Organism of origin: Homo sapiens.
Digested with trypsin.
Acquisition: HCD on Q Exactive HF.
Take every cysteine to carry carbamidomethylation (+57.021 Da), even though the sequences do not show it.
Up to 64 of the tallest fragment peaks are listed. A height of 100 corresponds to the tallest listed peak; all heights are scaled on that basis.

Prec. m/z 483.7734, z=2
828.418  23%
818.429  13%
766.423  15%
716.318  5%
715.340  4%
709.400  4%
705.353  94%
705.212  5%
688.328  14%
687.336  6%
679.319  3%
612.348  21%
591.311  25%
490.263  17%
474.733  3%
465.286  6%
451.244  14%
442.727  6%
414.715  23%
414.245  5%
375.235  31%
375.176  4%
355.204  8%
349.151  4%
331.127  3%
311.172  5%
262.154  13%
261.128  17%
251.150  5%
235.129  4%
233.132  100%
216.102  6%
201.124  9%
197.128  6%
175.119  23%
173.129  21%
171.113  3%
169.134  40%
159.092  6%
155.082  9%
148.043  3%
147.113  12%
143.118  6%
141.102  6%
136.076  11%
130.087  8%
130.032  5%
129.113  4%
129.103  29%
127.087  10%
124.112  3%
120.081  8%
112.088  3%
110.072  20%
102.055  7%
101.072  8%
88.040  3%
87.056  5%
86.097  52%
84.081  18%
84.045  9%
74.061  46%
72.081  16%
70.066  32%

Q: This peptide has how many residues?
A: Its length is 10 residues.

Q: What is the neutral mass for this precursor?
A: The m/z less the proton mass (1.00728), all multiplied by 2, is 965.532 Da.

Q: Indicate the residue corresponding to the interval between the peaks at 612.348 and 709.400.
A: The peaks are 97.052 apart, matching proline (P) with residue mass 97.053.

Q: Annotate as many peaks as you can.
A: a1 74.061, immonium P 70.066, y1 175.119, y6 612.348, a2 173.129, immonium V 72.081, y8 766.423, b2 201.124, b4 355.204, y4 414.245, immonium R 129.113, y7 709.400, immonium R-NH3 112.088

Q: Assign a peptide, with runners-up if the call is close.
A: TVGPPTPAAR, probability 99%

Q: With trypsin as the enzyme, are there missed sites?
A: Missed cleavages: none.

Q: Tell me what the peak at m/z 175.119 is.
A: mz=175.119; ion=y1; description=the last residue (R), charge 1+

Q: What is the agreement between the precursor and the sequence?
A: m/z calculated: 483.7720. Resulting error: +2.9 ppm.

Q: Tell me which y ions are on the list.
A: y1, y4, y6, y7 and y8.